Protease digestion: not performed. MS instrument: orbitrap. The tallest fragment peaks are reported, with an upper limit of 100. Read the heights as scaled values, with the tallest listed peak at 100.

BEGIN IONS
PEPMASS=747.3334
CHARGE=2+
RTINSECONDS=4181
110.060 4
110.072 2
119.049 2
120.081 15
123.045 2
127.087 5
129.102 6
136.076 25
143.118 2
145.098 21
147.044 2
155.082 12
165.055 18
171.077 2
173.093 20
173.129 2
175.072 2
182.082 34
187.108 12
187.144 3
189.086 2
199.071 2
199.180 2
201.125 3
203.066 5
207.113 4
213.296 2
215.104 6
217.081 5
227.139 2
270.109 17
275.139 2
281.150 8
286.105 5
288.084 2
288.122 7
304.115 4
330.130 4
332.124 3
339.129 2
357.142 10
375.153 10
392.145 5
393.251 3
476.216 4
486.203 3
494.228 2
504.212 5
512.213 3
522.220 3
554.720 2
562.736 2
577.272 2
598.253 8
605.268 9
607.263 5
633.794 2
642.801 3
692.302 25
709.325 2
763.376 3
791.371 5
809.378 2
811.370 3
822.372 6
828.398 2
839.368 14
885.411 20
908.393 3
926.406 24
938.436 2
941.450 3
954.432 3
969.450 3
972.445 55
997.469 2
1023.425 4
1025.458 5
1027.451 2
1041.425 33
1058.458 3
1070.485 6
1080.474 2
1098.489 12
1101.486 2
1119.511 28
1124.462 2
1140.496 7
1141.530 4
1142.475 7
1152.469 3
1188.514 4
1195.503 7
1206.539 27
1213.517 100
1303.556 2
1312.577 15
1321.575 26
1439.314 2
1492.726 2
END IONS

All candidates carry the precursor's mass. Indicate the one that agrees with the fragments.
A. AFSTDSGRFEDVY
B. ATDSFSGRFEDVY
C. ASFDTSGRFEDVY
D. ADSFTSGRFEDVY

Answer B: ATDSFSGRFEDVY.

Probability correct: 99%
Assigned peaks: imm(F) 120.081, imm(Y) 136.076, a2 145.098, b2-H2O 155.082, b2 173.093, internal DS-CO 175.072, y1 182.082, internal DV-CO 187.108, internal TD-CO 189.086, internal TD-H2O 199.071, internal DS 203.066, internal DV 215.104, internal TD 217.081, b3-H2O 270.109, y2 281.150, internal TDS-H2O 286.105, b3 288.122, internal TDS 304.115, b4-H2O 357.142, b4 375.153, internal FED 392.145, b9-H2O^2 476.216, a5 494.228, b5-H2O 504.212, b5 522.220, b11-H2O^2 598.253, b11^2 607.263, y6-NH3 811.370, b8 822.372, y6 828.398, y7 885.411, a9 941.450, y8-H2O 954.432, b9 969.450, y8 972.445, b10-H2O 1080.474, b10 1098.489, y9 1119.511, b11-H2O 1195.503, y10 1206.539, b11 1213.517, y11-H2O 1303.556, b12 1312.577, y11 1321.575